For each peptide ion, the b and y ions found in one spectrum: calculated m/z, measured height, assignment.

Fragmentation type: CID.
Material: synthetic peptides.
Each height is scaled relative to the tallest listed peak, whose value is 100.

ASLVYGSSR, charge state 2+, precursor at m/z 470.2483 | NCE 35
```
> (159.076,2) [b2]
> (175.119,2) [y1]
> (262.151,4) [y2]
> (272.160,13) [b3]
> (285.138,1) [y5 2+]
> (334.672,1) [y6 2+]
> (349.183,6) [y3]
> (371.229,44) [b4]
> (391.214,15) [y7 2+]
> (406.204,50) [y4]
> (434.730,3) [y8 2+]
> (534.292,33) [b5]
> (569.268,100) [y5]
> (591.314,6) [b6]
> (668.336,32) [y6]
> (678.346,4) [b7]
> (765.378,2) [b8]
> (781.420,8) [y7]
> (868.452,1) [y8]
```

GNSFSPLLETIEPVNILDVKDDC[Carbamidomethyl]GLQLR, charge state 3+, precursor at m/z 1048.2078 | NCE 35
```
> (293.687,1) [y5 2+]
> (373.703,1) [y6 2+]
> (406.172,1) [b4]
> (416.262,1) [y3]
> (431.216,1) [y7 2+]
> (493.204,2) [b5]
> (529.346,1) [y4]
> (552.777,1) [y9 2+]
> (586.367,1) [y5]
> (590.257,1) [b6]
> (602.311,2) [y10 2+]
> (659.825,1) [y11 2+]
> (703.341,1) [b7]
> (716.367,2) [y12 2+]
> (746.398,4) [y6]
> (772.909,1) [y13 2+]
> (816.425,3) [b8]
> (829.930,2) [y14 2+]
> (861.425,3) [y7]
> (879.464,1) [y15 2+]
> (927.991,39) [y16 2+]
> (945.468,3) [b9]
> (976.452,4) [y8]
> (992.512,37) [y17 2+]
> (1099.578,41) [y19 2+]
> (1104.547,3) [y9]
> (1141.599,5) [b21 2+]
> (1159.599,3) [b11]
> (1164.099,51) [y20 2+]
> (1199.113,1) [b22 2+]
> (1203.615,5) [y10]
> (1220.641,24) [y21 2+]
> (1277.183,6) [y22 2+]
> (1279.128,1) [b23 2+]
> (1288.642,3) [b12]
> (1307.639,1) [b24 2+]
> (1318.642,3) [y11]
> (1325.710,100) [y23 2+]
> (1369.226,29) [y24 2+]
> (1385.695,1) [b13]
> (1428.210,1) [b26 2+]
> (1431.726,1) [y12]
> (1442.760,5) [y25 2+]
> (1484.752,1) [b27 2+]
> (1484.763,1) [b14]
> (1486.276,1) [y26 2+]
> (1544.810,1) [y13]
> (1598.806,1) [b15]
> (1658.853,1) [y14]
> (1711.890,1) [b16]
> (1757.921,1) [y15]
> (1824.974,1) [b17]
> (1854.974,1) [y16]
> (1940.001,1) [b18]
> (1984.017,1) [y17]
```

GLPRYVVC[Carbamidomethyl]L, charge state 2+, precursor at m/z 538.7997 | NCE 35
```
> (171.113,2) [b2]
> (268.166,1) [b3]
> (292.133,45) [y2]
> (294.169,1) [b5 2+]
> (343.703,1) [b6 2+]
> (391.201,24) [y3]
> (393.237,1) [b7 2+]
> (405.221,1) [y6 2+]
> (424.267,11) [b4]
> (453.747,96) [y7 2+]
> (473.252,100) [b8 2+]
> (490.269,1) [y4]
> (510.289,4) [y8 2+]
> (587.330,2) [b5]
> (653.333,3) [y5]
> (686.398,31) [b6]
> (785.467,65) [b7]
> (809.434,1) [y6]
> (906.487,15) [y7]
> (945.497,7) [b8]
```